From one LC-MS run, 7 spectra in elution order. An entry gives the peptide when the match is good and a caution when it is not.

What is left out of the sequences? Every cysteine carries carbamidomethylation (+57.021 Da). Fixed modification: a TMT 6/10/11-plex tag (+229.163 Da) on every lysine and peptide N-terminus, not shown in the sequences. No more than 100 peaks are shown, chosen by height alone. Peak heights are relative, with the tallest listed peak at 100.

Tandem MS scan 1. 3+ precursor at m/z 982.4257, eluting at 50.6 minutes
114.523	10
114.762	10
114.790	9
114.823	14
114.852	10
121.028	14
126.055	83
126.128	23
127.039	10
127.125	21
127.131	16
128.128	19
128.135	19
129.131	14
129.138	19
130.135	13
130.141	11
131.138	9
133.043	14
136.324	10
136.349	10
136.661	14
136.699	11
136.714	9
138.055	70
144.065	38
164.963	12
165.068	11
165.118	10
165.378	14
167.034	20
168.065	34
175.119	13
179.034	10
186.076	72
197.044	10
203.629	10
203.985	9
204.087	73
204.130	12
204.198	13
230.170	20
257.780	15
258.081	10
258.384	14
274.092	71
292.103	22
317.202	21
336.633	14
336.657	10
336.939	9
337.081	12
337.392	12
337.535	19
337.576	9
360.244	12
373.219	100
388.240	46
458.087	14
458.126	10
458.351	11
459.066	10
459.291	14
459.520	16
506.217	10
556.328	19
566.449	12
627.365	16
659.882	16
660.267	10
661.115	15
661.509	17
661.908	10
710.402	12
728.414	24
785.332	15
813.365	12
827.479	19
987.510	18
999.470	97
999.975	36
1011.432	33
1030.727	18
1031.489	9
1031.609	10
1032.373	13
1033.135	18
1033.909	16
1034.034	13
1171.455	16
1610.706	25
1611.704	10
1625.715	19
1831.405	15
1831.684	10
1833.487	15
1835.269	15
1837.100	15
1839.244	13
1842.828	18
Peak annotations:
mz,ion
175.119,y1
373.219,y3
785.332,y6
1011.432,y8
506.217,y8 2+
1171.455,y9
1610.706,y14
317.202,b1
388.240,b2
556.328,b4
627.365,b5
728.414,b6
827.479,b7
987.510,b8
1625.715,b13
813.365,b13 2+
710.402,b6-H2O
360.244,a2
138.055,HexNAc fragment
144.065,HexNAc fragment
168.065,HexNAc-2H2O
186.076,HexNAc-H2O
204.087,HexNAc
274.092,NeuAc-H2O
292.103,NeuAc
999.470,Y0 2+
133.043,immonium C(cam)
230.170,intact tag
126.128,tag reporter
127.125,tag reporter
127.131,tag reporter
128.128,tag reporter
128.135,tag reporter
129.131,tag reporter
129.138,tag reporter
130.135,tag reporter
130.141,tag reporter
131.138,tag reporter
999.975,Y0 2+ iso1
1611.704,y14 iso1
Putative peptide: SAPAATVCPEHCDPTR plus O-linked sugar of composition HexNAc1Hex1NeuAc2 (+947.323 Da), site not determined
Confidence: highly likely, 90%
Neutral mass: 2944.255 Da

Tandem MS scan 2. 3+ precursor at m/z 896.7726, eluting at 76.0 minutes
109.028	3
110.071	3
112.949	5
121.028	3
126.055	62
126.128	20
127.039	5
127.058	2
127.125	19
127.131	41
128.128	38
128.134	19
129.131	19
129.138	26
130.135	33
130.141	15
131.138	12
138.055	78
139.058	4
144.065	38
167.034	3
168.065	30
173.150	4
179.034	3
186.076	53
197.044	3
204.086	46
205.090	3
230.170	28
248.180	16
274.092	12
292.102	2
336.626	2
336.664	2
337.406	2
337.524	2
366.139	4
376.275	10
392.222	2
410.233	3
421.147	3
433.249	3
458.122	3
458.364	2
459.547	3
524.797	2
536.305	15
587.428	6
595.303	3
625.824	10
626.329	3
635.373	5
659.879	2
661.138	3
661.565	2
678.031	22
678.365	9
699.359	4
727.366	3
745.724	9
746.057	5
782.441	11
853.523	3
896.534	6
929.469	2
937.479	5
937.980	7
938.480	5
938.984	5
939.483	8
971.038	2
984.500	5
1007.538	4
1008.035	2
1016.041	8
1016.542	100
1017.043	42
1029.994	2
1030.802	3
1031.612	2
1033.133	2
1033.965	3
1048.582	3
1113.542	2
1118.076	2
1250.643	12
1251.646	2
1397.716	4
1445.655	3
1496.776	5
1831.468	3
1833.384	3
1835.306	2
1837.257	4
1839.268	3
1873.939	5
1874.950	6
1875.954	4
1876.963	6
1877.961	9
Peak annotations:
mz,ion
376.275,y1
536.305,y2
635.373,y3
782.441,y4
984.500,y6
1113.542,y7
1445.655,y10
587.428,b1
1048.582,b5
524.797,b5 2+
1250.643,b7
625.824,b7 2+
1397.716,b8
699.359,b8 2+
1496.776,b9
138.055,HexNAc fragment
144.065,HexNAc fragment
168.065,HexNAc-2H2O
186.076,HexNAc-H2O
204.086,HexNAc
274.092,NeuAc-H2O
292.102,NeuAc
366.139,HexHexNAc
678.031,Y0 3+
745.724,Y1 3+
1016.542,Y0 2+
1118.076,Y1 2+
230.170,intact tag
126.128,tag reporter
127.125,tag reporter
127.131,tag reporter
128.128,tag reporter
128.134,tag reporter
129.131,tag reporter
129.138,tag reporter
130.135,tag reporter
130.141,tag reporter
131.138,tag reporter
139.058,HexNAc fragment iso1
205.090,HexNAc iso1
626.329,b7 2+ iso1
678.365,Y0 3+ iso1
746.057,Y1 3+ iso1
1017.043,Y0 2+ iso1
1251.646,b7 iso1
Putative peptide: KTCAESDFVCK with O-linked sugar of composition HexNAc1Hex1NeuAc1 (+656.228 Da); the site is not settled
Confidence: highly likely, 90%
Neutral mass: 2687.296 Da

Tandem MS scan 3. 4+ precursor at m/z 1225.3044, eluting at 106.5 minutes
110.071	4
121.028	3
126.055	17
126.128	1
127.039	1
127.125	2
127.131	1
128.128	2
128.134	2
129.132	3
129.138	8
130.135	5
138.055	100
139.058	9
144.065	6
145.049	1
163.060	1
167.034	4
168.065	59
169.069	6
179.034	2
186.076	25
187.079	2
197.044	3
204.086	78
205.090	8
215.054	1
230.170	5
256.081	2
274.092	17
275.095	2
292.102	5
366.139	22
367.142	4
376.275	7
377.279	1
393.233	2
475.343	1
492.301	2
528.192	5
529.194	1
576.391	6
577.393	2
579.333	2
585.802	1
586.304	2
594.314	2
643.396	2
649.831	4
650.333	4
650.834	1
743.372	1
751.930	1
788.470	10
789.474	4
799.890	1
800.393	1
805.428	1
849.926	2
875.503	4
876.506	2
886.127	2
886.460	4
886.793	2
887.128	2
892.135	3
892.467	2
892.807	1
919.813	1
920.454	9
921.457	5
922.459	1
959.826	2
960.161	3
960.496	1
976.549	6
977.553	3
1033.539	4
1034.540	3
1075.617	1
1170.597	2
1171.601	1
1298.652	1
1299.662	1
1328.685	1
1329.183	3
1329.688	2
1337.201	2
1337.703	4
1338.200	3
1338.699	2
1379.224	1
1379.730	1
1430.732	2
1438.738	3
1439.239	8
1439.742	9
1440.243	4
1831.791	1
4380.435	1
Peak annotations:
mz,ion
376.275,y1
475.343,y2
576.391,y3
788.470,y5
875.503,y6
976.549,y7
1075.617,y8
393.233,b1
492.301,b2
579.333,b3
805.428,b5
920.454,b6
1033.539,b7
1170.597,b8
585.802,b8 2+
1298.652,b9
649.831,b9 2+
799.890,b11 2+
138.055,HexNAc fragment
144.065,HexNAc fragment
168.065,HexNAc-2H2O
186.076,HexNAc-H2O
204.086,HexNAc
366.139,HexHexNAc
528.192,Hex2HexNAc
1337.201,Y0 2+
1438.738,Y1 2+
110.071,immonium H
230.170,intact tag
126.128,tag reporter
127.125,tag reporter
127.131,tag reporter
128.128,tag reporter
128.134,tag reporter
129.132,tag reporter
129.138,tag reporter
130.135,tag reporter
139.058,HexNAc fragment iso1
169.069,HexNAc-2H2O iso1
187.079,HexNAc-H2O iso1
205.090,HexNAc iso1
367.142,HexHexNAc iso1
377.279,y1 iso1
529.194,Hex2HexNAc iso1
577.393,y3 iso1
650.333,b9 2+ iso1
650.834,b9 2+ iso2
789.474,y5 iso1
800.393,b11 2+ iso1
876.506,y6 iso1
921.457,b6 iso1
922.459,b6 iso2
977.553,y7 iso1
1034.540,b7 iso1
1171.601,b8 iso1
1299.662,b9 iso1
1337.703,Y0 2+ iso1
1338.200,Y0 2+ iso2
1338.699,Y0 2+ iso3
1439.239,Y1 2+ iso1
1439.742,Y1 2+ iso2
1440.243,Y1 2+ iso3
Putative peptide: YVSPEDIHQWNVTSPDTVK plus an N-glycan near 2223 Da; its composition is open, taking the precursor as the M+2 isotope peak
Confidence: highly likely, 90%
Neutral mass: 4897.188 Da

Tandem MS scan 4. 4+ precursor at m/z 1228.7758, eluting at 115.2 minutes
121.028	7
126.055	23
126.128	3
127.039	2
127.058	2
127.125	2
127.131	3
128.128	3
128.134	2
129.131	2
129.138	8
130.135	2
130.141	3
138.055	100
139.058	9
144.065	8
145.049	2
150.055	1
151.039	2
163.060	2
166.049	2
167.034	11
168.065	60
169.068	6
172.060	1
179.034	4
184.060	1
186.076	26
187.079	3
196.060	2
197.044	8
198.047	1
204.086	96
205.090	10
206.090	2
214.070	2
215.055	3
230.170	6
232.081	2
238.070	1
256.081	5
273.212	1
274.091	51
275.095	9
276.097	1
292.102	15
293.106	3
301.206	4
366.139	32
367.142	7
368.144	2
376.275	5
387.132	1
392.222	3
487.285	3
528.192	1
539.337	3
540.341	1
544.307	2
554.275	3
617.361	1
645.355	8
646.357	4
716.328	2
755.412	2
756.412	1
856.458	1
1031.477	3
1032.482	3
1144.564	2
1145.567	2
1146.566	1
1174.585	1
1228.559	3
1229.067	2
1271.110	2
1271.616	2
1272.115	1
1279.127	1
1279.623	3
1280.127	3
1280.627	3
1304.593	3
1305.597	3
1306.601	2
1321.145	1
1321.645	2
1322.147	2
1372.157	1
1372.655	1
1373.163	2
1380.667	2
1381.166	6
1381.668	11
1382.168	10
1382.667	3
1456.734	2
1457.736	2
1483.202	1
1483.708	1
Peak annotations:
mz,ion
376.275,y1
539.337,y2
755.412,y4
856.458,y5
301.206,b1
487.285,b2
544.307,b3
645.355,b4
1031.477,b7
1144.564,b8
1304.593,b9
273.212,a1
617.361,a4
138.055,HexNAc fragment
144.065,HexNAc fragment
168.065,HexNAc-2H2O
186.076,HexNAc-H2O
204.086,HexNAc
366.139,HexHexNAc
528.192,Hex2HexNAc
1279.127,Y0 2+
1380.667,Y1 2+
387.132,int. PCE
230.170,intact tag
126.128,tag reporter
127.125,tag reporter
127.131,tag reporter
128.128,tag reporter
128.134,tag reporter
129.131,tag reporter
129.138,tag reporter
130.135,tag reporter
130.141,tag reporter
139.058,HexNAc fragment iso1
169.068,HexNAc-2H2O iso1
187.079,HexNAc-H2O iso1
205.090,HexNAc iso1
206.090,HexNAc iso2
367.142,HexHexNAc iso1
368.144,HexHexNAc iso2
540.341,y2 iso1
646.357,b4 iso1
756.412,y4 iso1
1032.482,b7 iso1
1145.567,b8 iso1
1146.566,b8 iso2
1279.623,Y0 2+ iso1
1280.127,Y0 2+ iso2
1280.627,Y0 2+ iso3
1305.597,b9 iso1
1306.601,b9 iso2
1381.166,Y1 2+ iso1
1381.668,Y1 2+ iso2
1382.168,Y1 2+ iso3
Putative peptide: AWGTPCELCPSVNTSEYK plus an N-glycan near 2353 Da; its composition is open, taking the precursor as the M+2 isotope peak
Confidence: highly likely, 90%
Neutral mass: 4911.074 Da

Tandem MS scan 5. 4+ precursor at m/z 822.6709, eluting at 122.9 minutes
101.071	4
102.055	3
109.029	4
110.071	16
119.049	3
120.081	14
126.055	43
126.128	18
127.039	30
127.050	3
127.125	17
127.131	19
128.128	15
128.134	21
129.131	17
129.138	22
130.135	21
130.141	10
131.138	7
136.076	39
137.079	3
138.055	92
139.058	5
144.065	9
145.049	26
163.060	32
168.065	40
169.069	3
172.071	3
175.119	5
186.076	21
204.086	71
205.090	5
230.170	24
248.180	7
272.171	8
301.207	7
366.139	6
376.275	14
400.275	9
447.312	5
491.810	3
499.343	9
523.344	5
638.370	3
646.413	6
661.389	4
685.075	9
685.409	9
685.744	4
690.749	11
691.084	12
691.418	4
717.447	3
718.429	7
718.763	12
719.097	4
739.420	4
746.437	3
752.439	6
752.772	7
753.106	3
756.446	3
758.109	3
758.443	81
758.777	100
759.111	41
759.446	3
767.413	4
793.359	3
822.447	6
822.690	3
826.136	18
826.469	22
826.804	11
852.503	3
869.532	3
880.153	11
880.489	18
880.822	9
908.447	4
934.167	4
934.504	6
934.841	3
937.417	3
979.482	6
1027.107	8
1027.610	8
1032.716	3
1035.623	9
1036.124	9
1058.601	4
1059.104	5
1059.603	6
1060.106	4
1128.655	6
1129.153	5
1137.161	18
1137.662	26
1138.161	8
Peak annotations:
mz,ion
175.119,y1
272.171,y2
756.446,y6
869.532,y7
491.810,y8 2+
301.207,b1
400.275,b2
499.343,b3
646.413,b4
717.447,b5
638.370,y5-NH3
739.420,y6-NH3
852.503,y7-NH3
138.055,HexNAc fragment
144.065,HexNAc fragment
168.065,HexNAc-2H2O
186.076,HexNAc-H2O
204.086,HexNAc
366.139,HexHexNAc
690.749,Y0 3+
758.443,Y1 3+
826.136,Y2 3+
880.153,Y3 3+
934.167,Y4 3+
1035.623,Y0 2+
1137.161,Y1 2+
172.071,int. NG
101.071,immonium Q
120.081,immonium F
230.170,intact tag
126.128,tag reporter
127.125,tag reporter
127.131,tag reporter
128.128,tag reporter
128.134,tag reporter
129.131,tag reporter
129.138,tag reporter
130.135,tag reporter
130.141,tag reporter
131.138,tag reporter
139.058,HexNAc fragment iso1
169.069,HexNAc-2H2O iso1
205.090,HexNAc iso1
691.084,Y0 3+ iso1
691.418,Y0 3+ iso2
758.777,Y1 3+ iso1
759.111,Y1 3+ iso2
759.446,Y1 3+ iso3
826.469,Y2 3+ iso1
826.804,Y2 3+ iso2
880.489,Y3 3+ iso1
880.822,Y3 3+ iso2
934.504,Y4 3+ iso1
934.841,Y4 3+ iso2
1036.124,Y0 2+ iso1
1137.662,Y1 2+ iso1
1138.161,Y1 2+ iso2
Putative peptide: AVVFAN[Glycan:HexNAc2Hex5]GSLLLTQVRPR with an M+1 precursor
Confidence: highly likely, 90%
Source protein: Inactive tyrosine-protein kinase 7 (Ptk7, Q8BKG3); Organism: Mus musculus; Neutral mass: 3286.654 Da (M+1 peak)

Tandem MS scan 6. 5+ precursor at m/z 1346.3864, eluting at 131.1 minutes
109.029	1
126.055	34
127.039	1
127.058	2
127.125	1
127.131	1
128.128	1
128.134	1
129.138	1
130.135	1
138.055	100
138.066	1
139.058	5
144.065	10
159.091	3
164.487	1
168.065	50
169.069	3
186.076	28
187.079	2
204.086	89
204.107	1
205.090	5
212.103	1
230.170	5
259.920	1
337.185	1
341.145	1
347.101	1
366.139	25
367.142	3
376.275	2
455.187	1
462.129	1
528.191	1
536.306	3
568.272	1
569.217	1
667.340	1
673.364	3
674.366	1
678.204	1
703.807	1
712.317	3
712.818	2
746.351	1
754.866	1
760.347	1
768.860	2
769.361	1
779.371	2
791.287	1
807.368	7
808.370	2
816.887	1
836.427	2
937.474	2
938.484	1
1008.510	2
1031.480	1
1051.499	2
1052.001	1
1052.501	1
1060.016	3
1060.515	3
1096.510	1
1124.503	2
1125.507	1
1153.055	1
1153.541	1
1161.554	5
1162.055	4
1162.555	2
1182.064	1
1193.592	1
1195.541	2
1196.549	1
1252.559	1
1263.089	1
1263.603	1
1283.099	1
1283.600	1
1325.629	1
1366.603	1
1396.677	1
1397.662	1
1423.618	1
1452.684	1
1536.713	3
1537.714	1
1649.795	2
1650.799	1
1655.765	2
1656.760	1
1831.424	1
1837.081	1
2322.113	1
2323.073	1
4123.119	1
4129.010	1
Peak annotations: none
Putative peptide: no reliable match
Neutral mass: 6726.896 Da

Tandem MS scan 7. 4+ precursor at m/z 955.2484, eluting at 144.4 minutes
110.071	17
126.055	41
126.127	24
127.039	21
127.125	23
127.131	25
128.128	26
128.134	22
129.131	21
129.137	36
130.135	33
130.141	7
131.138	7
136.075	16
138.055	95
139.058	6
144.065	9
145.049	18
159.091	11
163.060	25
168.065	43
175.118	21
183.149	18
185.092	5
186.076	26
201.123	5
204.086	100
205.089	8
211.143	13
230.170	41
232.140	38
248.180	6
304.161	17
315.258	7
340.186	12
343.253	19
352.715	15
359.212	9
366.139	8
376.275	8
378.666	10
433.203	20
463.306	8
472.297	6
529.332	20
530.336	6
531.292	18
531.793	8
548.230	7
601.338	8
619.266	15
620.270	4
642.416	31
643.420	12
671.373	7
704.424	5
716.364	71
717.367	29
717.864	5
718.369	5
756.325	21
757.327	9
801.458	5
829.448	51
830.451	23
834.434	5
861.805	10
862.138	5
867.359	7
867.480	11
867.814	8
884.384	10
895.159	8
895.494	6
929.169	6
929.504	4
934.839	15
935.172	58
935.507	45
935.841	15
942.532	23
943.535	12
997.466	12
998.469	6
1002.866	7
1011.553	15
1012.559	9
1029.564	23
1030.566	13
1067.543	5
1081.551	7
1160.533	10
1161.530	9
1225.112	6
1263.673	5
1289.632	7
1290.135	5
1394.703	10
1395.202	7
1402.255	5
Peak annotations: none
Putative peptide: unknown
Neutral mass: 3816.964 Da

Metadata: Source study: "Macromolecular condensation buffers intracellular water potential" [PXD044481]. The origin of the sample is Mus musculus. Sample conditions: material: primary lung fibroblasts; tmt channels: control, hypoosmotic, hyperosmotic, low temperature, high temperature (duplicates) mixed in one run. Protease used: trypsin. Spectra were acquired by HCD fragmentation; the instrument was Q Exactive.